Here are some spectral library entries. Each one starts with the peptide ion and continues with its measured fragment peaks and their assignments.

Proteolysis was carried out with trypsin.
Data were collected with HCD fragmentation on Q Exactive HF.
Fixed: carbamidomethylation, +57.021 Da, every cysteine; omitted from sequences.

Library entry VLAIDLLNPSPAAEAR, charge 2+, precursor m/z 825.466
| 157.134 | 2 | <int(LA-CO)>,
| 159.091 | 2 |,
| 175.119 | 3 | <y1>,
| 185.128 | 2 | <int(LA)>,
| 185.165 | 8 | <a2>,
| 213.160 | 18 | <b2>,
| 229.118 | 3 | <int(ID)>,
| 246.156 | 7 | <y2>,
| 284.197 | 22 | <b3>,
| 298.213 | 1 | <int(LAI)>,
| 300.155 | 7 | <int(AID)>,
| 300.928 | 2 |,
| 326.244 | 2 |,
| 328.187 | 2 |,
| 341.219 | 1 | <int(LLN)>,
| 342.202 | 5 | <int(IDL)>,
| 352.260 | 2 |,
| 353.219 | 1 |,
| 369.286 | 5 | <a4>,
| 375.199 | 2 | <y3>,
| 381.213 | 1 |,
| 397.282 | 3 | <b4>,
| 399.225 | 4 |,
| 413.240 | 12 | <int(LAID)>,
| 441.271 | 5 |,
| 455.287 | 1 | <int(IDLL)>,
| 466.303 | 3 |,
| 467.289 | 2 |,
| 484.314 | 2 | <a5>,
| 494.297 | 6 | <b5-H2O>,
| 498.330 | 2 |,
| 508.314 | 1 |,
| 510.367 | 2 |,
| 512.309 | 20 | <b5>,
| 526.324 | 9 |,
| 554.356 | 2 |,
| 580.371 | 4 |,
| 597.397 | 3 | <a6>,
| 607.384 | 3 | <b6-H2O>,
| 614.327 | 8 | <y6>,
| 625.392 | 19 | <b6>,
| 639.407 | 4 |,
| 640.367 | 2 |,
| 701.359 | 6 | <y7>,
| 722.406 | 3 |,
| 738.476 | 5 | <b7>,
| 739.426 | 2 |,
| 759.376 | 2 |,
| 780.401 | 2 | <y8-H2O>,
| 781.390 | 2 | <y8-NH3>,
| 798.411 | 100 | <y8>,
| 835.492 | 2 | <b8-NH3>,
| 852.520 | 3 | <b8>,
| 872.459 | 1 |,
| 895.428 | 3 | <y9-NH3>,
| 912.454 | 56 | <y9>,
| 923.425 | 3 |,
| 1025.537 | 27 | <y10>,
| 1036.508 | 3 |,
| 1138.620 | 9 | <y11>,
| 1236.631 | 2 | <y12-NH3>,
| 1253.648 | 21 | <y12>,
| 1366.734 | 4 | <y13>,
| 1437.764 | 5 | <y14>
ID confidence: near certain